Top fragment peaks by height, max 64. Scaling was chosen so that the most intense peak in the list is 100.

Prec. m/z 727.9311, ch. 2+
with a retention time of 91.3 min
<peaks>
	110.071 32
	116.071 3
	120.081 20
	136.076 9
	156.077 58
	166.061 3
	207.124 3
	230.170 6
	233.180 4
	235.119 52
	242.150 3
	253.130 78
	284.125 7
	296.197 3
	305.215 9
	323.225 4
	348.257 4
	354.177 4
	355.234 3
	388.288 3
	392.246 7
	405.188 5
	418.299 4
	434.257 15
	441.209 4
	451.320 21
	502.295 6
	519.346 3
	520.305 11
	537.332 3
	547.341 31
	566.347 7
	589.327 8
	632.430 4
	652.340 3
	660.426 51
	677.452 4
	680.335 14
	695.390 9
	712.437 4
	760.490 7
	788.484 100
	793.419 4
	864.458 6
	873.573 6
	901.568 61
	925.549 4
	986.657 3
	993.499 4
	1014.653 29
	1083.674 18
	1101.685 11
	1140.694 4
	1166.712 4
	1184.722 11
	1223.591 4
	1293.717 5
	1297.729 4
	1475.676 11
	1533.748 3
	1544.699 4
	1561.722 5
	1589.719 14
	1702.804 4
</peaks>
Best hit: (tmtpro)-ELLQLLSTPH (prob. 99%)
Chemical formula: C60[13C]7H112N14[15N]2O19; Theoretical neutral mass: 1453.8465 Da; Bonds covered: 9 of 9; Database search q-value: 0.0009; From protein: MAGUK p55 subfamily member 3 (Mpp3, O88954); Position in protein: 90-99; Order not fixed by the main ion series: none
Labelled peaks: b_4 (788.484); y_2 (253.130); b_5 (901.568); y_1 (156.077); y_2-H2O (235.119); b_3 (660.426); imm. H (110.071); b_2 (547.341); b_6 (1014.653); b_7-H2O (1083.674); b_1 (434.257); b_8-H2O (1184.722); b_7 (1101.685); whole tag (305.215); a_4 (760.490); a_5 (873.573); y_9-H2O++ (502.295); a_3 (632.430); y_4 (441.209); y_3 (354.177); internal LQ (242.150); a_2 (519.346); internal LLQ (355.234); a_6 (986.657)

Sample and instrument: The sample material stems from Rattus norvegicus. Recorded for this sample: material: hippocampus; time: aged (70 weeks old at start); tmt mix: ethanol gavage and water gavage rats; fraction: 14. The proteins underwent trypsin digestion. Instrument of acquisition: Q Exactive HF.